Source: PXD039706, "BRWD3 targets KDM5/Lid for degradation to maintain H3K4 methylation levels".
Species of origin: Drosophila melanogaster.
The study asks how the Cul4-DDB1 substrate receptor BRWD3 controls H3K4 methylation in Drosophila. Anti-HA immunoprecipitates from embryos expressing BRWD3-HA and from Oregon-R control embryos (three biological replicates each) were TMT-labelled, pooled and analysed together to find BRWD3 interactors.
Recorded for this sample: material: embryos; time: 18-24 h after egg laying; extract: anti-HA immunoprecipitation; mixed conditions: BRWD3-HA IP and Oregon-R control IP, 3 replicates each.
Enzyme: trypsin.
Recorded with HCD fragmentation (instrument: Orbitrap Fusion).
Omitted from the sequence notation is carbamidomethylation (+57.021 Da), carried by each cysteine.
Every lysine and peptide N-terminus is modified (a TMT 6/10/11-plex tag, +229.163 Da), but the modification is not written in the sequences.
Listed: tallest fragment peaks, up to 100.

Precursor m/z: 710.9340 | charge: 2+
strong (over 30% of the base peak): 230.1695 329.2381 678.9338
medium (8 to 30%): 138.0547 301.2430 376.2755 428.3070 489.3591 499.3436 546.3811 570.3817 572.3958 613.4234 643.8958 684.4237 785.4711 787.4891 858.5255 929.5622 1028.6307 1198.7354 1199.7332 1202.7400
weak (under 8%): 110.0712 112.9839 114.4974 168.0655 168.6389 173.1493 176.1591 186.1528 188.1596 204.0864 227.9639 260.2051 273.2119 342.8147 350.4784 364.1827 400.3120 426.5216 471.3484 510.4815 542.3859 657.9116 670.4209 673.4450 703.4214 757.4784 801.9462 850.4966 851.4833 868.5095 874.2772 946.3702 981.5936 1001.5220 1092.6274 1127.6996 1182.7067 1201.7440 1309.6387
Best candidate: VVAANTM(+15.99)LK - 0.99
PTMs: oxidation on M7; Theoretical neutral mass: 1419.8525 Da; Error: +0.7 ppm; Order not shown by the fragments: none
Annotation:
* 678.9338 = precursor-CH4SO++
* 230.1695 = cleaved tag
* 329.2381 = b1
* 301.2430 = a1
* 428.3070 = b2
* 499.3436 = b3
* 1028.6307 = y8-CH4SO
* 376.2755 = y1
* 929.5622 = y7-CH4SO
* 570.3817 = b4
* 489.3591 = y2
* 858.5255 = y6-CH4SO
* 684.4237 = b5
* 787.4891 = y5-CH4SO
* 785.4711 = b6
* 572.3958 = y3-CH4SO
* 673.4450 = y4-CH4SO
* 400.3120 = a2
* 868.5095 = b7-CH4SO
* 542.3859 = a4
* 981.5936 = b8-CH4SO
* 757.4784 = a6
* 1092.6274 = y8
* 851.4833 = y5
* 471.3484 = a3